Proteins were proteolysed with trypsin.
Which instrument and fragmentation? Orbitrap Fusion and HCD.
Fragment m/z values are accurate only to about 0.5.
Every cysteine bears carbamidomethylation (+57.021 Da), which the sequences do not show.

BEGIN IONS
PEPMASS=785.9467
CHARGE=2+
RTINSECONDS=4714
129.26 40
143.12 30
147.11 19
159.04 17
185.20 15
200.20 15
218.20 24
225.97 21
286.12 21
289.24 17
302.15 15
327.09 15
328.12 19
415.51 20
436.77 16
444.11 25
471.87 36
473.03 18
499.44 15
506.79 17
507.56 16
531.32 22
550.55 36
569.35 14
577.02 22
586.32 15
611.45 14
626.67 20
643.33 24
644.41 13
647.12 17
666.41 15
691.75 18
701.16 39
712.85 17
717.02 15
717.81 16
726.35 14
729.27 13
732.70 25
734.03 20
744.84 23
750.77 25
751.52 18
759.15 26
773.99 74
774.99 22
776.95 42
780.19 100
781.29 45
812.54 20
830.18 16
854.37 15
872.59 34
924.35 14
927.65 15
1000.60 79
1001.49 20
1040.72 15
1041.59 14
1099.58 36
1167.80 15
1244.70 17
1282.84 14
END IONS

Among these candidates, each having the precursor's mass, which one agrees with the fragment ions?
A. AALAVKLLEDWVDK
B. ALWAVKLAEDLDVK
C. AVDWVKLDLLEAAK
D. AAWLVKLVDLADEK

AVDWVKLDLLEAAK, labeled C. Counting the matched b and y ions gives 7 for A, 4 for B, 22 for C and 4 for D.

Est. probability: 99%
Matched peaks:
1000.60,y9+
776.95,prec-H2O++
129.26,y1-H2O+
701.16,y12++
1099.58,y10+
550.55,y10++
872.59,y8+
143.12,a2+
444.11,a4+
750.77,y13++
218.20,y2+
643.33,y11++
531.32,y5+
286.12,b3+
812.54,b7+
1001.49,y9+ M+1
147.11,y1+
159.04,imm. W
289.24,y3+
436.77,y8++
200.20,y2-H2O+
1040.72,b9+
927.65,b8+
1282.84,b11+